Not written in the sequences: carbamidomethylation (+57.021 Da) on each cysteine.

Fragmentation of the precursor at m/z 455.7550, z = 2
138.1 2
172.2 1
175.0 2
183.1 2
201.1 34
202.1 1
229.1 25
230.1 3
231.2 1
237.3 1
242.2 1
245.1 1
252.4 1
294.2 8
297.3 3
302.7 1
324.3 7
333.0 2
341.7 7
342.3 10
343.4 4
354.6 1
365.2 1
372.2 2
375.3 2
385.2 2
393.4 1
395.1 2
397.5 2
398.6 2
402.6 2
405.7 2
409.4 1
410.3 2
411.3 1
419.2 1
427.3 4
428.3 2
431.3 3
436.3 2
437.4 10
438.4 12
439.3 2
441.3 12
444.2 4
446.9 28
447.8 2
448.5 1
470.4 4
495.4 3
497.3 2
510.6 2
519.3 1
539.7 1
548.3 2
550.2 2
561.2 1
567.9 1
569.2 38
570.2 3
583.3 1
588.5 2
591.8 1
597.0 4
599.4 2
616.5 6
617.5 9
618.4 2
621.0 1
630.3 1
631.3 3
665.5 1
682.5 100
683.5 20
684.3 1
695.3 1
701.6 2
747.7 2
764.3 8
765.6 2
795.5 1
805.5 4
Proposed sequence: DLLQFFK
Match confidence: secure
Also possible: -
Elemental formula: C45H67N9O11 | Calculated monoisotopic mass: 909.4960 Da | Precursor error: -0.6 ppm | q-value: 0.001 | Neutral mass: 909.495 Da
Assigned peaks: 201.1 (a2); 229.1 (b2); 294.2 (y2); 324.3 (b3-H2O); 342.3 (b3); 441.3 (y3); 446.9 (prec-H2O^2+); 470.4 (b4); 569.2 (y4); 570.2 (y4 13C); 617.5 (b5); 618.4 (b5 13C); 682.5 (y5); 683.5 (y5 13C); 764.3 (b6)

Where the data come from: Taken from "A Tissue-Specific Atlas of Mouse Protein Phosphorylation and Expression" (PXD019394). The analysed material came from Mus musculus. Experimental condition: run type: fraction series; material: brain; extract: whole proteome, in-gel tryptic digest; fraction: 4. The proteins underwent trypsin digestion. Spectra were recorded on LTQ Orbitrap using CID fragmentation. Fragment masses are of low resolution, good to about 0.5 m/z.